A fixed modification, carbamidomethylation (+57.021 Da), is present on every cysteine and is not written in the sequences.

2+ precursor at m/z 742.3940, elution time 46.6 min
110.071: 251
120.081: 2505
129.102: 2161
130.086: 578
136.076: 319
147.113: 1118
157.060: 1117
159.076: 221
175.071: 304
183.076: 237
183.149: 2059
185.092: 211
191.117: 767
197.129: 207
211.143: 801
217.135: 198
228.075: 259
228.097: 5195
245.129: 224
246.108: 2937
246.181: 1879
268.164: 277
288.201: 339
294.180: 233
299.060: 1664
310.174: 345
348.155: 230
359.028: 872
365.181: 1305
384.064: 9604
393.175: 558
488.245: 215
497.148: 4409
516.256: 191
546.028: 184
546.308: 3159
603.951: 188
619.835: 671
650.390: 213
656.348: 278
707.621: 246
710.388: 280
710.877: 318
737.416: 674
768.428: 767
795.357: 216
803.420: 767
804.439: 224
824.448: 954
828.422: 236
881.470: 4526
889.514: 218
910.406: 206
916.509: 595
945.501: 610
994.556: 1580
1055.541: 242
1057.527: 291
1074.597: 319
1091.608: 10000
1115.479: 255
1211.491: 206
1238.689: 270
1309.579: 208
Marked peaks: 120.081 -> imm. F, 129.102 -> y1-18, 130.086 -> y1-17, 147.113 -> y1, 157.060 -> b2-18, 159.076 -> int(SA), 175.071 -> b2, 183.149 -> int(PI-28), 211.143 -> int(PI), 217.135 -> int(FP-28), 228.097 -> b3-18, 245.129 -> int(FP), 246.108 -> b3, 246.181 -> y2, 268.164 -> int(PIG), 365.181 -> a4, 393.175 -> b4, 546.308 -> y11^2+, 619.835 -> y12^2+, 650.390 -> y6, 737.416 -> y7, 824.448 -> y8, 881.470 -> y9, 994.556 -> y10, 1091.608 -> y11, 1238.689 -> y12
Suggested sequence: SSAFPIGSSGFSLVK (confidence 99%)
Modifications: none | Precursor mass error: +1.1 ppm | Share of listed intensity explained: 63% | Backbone bonds with an ion: 10 of 14 | Species: Homo sapiens | Precursor neutral mass: 1482.773 Da | Order taken from the database: G10-L13

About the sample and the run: Sample origin: Homo sapiens. Fragmentation mode: HCD.